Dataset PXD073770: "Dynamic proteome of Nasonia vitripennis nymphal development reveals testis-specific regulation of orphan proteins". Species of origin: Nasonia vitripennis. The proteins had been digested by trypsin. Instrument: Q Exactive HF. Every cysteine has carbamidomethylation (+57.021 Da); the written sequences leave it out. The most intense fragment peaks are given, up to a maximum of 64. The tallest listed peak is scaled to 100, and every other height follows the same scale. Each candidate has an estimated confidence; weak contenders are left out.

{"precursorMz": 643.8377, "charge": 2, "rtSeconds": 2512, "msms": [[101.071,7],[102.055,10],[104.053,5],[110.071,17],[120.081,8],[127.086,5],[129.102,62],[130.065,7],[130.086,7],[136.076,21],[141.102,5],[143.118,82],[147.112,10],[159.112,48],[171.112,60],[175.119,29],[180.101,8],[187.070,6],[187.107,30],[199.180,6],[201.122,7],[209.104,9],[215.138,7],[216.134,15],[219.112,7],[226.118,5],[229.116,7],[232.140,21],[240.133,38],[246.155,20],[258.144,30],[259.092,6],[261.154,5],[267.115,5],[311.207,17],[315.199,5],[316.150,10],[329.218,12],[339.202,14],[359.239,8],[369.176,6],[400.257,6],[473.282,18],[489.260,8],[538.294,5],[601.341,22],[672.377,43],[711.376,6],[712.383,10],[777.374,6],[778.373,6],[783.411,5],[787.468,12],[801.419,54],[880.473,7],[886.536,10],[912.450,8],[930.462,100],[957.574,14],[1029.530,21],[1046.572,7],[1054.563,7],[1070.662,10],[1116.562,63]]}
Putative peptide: AVSVEEAQNLAR
Estimated confidence: high
Mods: none
Elemental formula: C53H91N17O20
Precursor error: -1.4 ppm
Share of listed intensity explained: 65%
Cleavages seen: 10 of 11
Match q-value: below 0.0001
Protein's organism: Nasonia vitripennis
Measured neutral mass: 1285.661 Da
Peak annotations: imm. Q 101.071, imm. E 102.055, a2+ 143.118, int(VS-CO) 159.112, b2+ 171.112, y1+ 175.119, int(VS) 187.107, int(VE-CO) 201.122, int(VE) 229.116, b3-H2O+ 240.133, y2+ 246.155, b3+ 258.144, int(EE) 259.092, int(SVE) 316.150, b4-H2O+ 339.202, y3+ 359.239, y4+ 473.282, y5+ 601.341, y6+ 672.377, y7-H2O+ 783.411, y7+ 801.419, y8-H2O+ 912.450, y8+ 930.462, y9+ 1029.530, y10+ 1116.562